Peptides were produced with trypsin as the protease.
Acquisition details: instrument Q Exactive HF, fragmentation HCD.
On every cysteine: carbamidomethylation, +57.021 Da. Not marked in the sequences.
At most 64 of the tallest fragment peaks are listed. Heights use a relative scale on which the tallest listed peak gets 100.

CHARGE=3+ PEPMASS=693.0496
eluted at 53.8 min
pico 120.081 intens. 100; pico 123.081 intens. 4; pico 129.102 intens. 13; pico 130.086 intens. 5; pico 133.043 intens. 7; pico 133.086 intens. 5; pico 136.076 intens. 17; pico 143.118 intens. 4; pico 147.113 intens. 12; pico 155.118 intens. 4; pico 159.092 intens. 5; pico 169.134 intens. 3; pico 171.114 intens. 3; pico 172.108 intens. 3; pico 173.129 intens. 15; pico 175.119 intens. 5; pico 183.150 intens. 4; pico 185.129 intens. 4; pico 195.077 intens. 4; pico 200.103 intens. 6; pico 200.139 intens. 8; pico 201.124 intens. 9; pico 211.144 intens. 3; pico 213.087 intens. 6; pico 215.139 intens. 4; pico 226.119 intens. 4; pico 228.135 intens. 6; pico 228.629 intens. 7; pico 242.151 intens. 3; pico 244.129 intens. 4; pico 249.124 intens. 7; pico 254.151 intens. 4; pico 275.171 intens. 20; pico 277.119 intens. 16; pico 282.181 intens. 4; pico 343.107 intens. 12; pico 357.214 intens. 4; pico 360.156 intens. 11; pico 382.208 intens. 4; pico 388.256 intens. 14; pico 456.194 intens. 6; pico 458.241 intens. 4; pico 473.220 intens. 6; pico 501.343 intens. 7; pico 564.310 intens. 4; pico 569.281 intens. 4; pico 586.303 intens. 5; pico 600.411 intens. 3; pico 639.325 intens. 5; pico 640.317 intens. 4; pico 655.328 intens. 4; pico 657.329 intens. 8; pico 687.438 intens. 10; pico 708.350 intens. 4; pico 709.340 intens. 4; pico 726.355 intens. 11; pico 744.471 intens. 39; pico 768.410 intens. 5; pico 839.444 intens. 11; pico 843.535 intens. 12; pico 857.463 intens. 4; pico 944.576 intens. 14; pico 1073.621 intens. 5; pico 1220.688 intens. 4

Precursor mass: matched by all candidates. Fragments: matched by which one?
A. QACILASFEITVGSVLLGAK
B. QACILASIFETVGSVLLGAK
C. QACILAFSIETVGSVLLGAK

B, peptide QACILASIFETVGSVLLGAK.

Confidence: very strong, 99%
Identified fragments:
147.113  y1 +K
275.171  y3 +GA
388.256  y4 +L
501.343  y5 +L
600.411  y6 +V
687.438  y7 +S
744.471  y8 +G
843.535  y9 +V
944.576  y10 +T
1073.621  y11 +E
1220.688  y12 +F
200.103  b2 +QA
473.220  b4 +CI
586.303  b5 +L
657.329  b6 +A
857.463  b8 +SI
129.102  y1-H2O
130.086  y1-NH3
200.139  y2-H2O
201.124  y2-NH3
343.107  b3-NH3
456.194  b4-NH3
569.281  b5-NH3
639.325  b6-H2O
640.317  b6-NH3
726.355  b7-H2O
839.444  b8-H2O
172.108  a2
143.118  internal-LG-CO
171.114  internal-LG
185.129  internal-LA
226.119  internal-VGS-H2O
242.151  internal-LGA
244.129  internal-VGS
249.124  internal-FE-CO
277.119  internal-FE
357.214  internal-GSVL
458.241  internal-ACIL
120.081  F immonium
133.043  C(cam) immonium